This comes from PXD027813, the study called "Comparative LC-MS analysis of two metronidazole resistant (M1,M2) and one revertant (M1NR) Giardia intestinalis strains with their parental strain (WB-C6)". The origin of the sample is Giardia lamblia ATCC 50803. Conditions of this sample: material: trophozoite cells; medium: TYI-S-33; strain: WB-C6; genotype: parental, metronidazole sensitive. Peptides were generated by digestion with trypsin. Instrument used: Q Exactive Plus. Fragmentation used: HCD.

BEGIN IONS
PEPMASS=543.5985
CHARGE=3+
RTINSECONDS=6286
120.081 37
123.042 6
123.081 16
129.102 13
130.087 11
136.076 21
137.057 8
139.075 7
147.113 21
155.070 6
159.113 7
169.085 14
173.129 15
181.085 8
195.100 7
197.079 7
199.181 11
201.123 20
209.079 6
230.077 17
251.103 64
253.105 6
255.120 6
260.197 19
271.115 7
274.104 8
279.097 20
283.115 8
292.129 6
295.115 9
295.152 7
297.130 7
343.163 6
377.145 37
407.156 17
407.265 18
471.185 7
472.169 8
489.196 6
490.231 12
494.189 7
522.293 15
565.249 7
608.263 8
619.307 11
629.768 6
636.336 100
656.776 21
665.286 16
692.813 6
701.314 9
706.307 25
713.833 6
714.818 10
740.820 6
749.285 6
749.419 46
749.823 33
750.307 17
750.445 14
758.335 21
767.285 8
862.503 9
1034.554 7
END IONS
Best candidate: DYQSTGDLINDFLK (almost certain, 99%)
Molecular formula: C72H109N17O26; Intensity explained: 56%; Bond coverage: 11 of 13; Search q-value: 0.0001; Source protein: Glucokinase (GL50803_008826, E2RU42); Location: 42-55; Protein's organism: Giardia intestinalis; Neutral mass: 1627.774 Da
Peak identities: 120.081: imm F | 129.102: y1-H2O+ | 130.087: y1-NH3+ | 136.076: imm Y | 147.113: y1+ | 230.077: internal-ND | 251.103: a2+ | 260.197: y2+ | 274.104: internal-TGD | 279.097: b2+ | 292.129: internal-YQ | 343.163: internal-IND | 377.145: internal-NDF | 407.156: b3+ | 407.265: y3+ | 490.231: internal-INDF | 494.189: b4+ | 522.293: y4+ | 619.307: y5-NH3+ | 636.336: y5+ | 749.419: y6+ | 767.285: b7+ | 862.503: y7+ | 1034.554: y9+